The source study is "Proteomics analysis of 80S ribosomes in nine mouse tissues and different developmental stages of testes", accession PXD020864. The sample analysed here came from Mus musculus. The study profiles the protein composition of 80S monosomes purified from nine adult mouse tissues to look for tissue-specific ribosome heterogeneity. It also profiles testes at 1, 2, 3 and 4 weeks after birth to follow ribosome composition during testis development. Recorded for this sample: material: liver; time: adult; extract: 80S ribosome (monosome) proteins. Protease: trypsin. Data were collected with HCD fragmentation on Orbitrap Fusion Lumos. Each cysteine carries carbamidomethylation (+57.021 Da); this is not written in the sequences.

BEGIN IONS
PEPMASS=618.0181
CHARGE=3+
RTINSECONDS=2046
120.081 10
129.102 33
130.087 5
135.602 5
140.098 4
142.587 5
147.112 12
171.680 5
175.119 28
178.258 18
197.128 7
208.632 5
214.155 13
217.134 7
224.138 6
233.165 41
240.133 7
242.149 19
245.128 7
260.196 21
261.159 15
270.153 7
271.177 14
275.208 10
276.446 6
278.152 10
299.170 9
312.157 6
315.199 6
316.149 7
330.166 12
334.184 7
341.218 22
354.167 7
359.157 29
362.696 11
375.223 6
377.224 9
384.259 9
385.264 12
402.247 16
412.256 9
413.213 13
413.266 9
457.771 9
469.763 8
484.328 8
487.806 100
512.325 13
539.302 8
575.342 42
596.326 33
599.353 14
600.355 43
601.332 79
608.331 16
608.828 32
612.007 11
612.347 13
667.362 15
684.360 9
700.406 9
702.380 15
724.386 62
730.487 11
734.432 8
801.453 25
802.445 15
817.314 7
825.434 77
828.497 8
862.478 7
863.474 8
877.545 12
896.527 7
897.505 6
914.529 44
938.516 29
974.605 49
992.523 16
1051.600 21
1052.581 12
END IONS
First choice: KSVTGQTVLITGAGHGIGR
Assignment confidence: 99%
Other contenders: none in contention
PTMs: none
Formula: C79H138N26O25
Error: -0.1 ppm
Neutral mass: 1851.032 Da
What each peak is: 601.332: b6; 825.434: y9; 724.386: y8; 914.529: b9; 596.326: y6; 938.516: y10; 175.119: y1; 801.453: b8; 1051.600: y11; 402.247: y4; 667.362: y7; 702.380: b7; 802.445: b17-NH3²⁺; 612.347: prec-NH3³⁺; 362.696: y8²⁺; 612.007: prec-H2O³⁺; 684.360: b7-H2O; 457.771: b9²⁺; 539.302: y5; 469.763: y10²⁺; 896.527: b9-H2O; 334.184: y7²⁺; 270.153: y5²⁺; 862.478: y18²⁺; 897.505: b9-NH3; 315.199: b3; 208.632: b4²⁺